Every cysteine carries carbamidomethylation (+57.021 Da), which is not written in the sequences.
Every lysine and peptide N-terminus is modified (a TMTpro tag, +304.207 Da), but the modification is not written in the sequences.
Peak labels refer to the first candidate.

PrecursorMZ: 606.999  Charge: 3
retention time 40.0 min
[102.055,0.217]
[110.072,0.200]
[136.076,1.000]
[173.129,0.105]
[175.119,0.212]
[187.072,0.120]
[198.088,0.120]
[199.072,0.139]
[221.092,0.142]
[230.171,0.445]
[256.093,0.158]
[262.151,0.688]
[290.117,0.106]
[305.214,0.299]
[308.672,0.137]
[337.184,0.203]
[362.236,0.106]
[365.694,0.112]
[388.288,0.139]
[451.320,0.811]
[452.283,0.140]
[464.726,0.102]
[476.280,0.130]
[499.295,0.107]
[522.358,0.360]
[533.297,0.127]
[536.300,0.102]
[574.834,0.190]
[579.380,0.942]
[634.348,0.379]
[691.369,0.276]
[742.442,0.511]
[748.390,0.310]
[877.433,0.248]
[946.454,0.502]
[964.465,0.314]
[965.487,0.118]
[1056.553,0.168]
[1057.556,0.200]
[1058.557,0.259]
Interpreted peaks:
102.06  immonium E
136.08  immonium Y
187.07  GE internal
221.09  YG internal
305.21  intact tag
362.24  b1
451.32  y1
476.28  b2
522.36  y2
533.30  b3
536.30  y7 2+
579.38  y3
634.35  b4
691.37  b5
742.44  y4
748.39  b6
877.43  b7
946.45  b8-H2O
964.47  b8
Call: GNGTGGESIYGAK
Conf.: 99%
Other contenders: none in contention
PTMs: only the fixed ones
Elemental formula: C66[13C]14H129N17[15N]4O26
Theoretical neutral mass: 1817.9769 Da
Intensity explained: 63%
Cleavages seen: 12 of 12
Neutral mass: 1817.975 Da

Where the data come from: The material is from Arabidopsis thaliana. Sample details: material: seedlings; medium: MS solid medium. enzyme=trypsin. Instrument used: Q Exactive HF. Fragmentation used: HCD.